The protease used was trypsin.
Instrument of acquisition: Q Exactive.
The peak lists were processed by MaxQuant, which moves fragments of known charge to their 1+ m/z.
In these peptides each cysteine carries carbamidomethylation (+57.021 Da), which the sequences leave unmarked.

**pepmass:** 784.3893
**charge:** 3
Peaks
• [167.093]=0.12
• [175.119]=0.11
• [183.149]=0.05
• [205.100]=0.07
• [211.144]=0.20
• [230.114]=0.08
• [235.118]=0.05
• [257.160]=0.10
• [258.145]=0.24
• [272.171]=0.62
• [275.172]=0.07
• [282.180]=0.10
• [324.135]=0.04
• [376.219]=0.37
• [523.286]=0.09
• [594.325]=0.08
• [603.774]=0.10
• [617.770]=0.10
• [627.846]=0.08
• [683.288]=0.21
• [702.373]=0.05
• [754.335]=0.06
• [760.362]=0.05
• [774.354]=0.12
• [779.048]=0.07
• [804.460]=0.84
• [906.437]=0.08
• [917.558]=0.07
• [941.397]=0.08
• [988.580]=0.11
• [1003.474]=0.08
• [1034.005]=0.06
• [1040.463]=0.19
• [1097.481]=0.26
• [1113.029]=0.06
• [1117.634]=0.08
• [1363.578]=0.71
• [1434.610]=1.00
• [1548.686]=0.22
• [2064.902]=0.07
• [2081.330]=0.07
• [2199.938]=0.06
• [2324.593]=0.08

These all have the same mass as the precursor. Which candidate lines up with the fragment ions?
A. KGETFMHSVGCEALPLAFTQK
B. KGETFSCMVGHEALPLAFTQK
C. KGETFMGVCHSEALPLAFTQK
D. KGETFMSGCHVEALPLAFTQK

Selected: B, KGETFSCMVGHEALPLAFTQK. The counts of b and y ions that match are 12 for A, 16 for B, 12 for C and 12 for D.

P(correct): 99%
Identified fragments: 183.149 is int(LP-CO), 211.144 is int(LP), 230.114 is int(TQ), 257.160 is y2-H2O, 258.145 is y2-NH3, 275.172 is y2, 282.180 is int(ALP), 376.219 is y3, 523.286 is y4, 594.325 is y5, 617.770 is b11++, 627.846 is y11++, 774.354 is b14++, 804.460 is y7, 906.437 is b17-NH3++, 917.558 is y8, 941.397 is b8, 988.580 is y9, 1040.463 is b9, 1097.481 is b10, 1117.634 is y10, 1363.578 is b12, 1434.610 is b13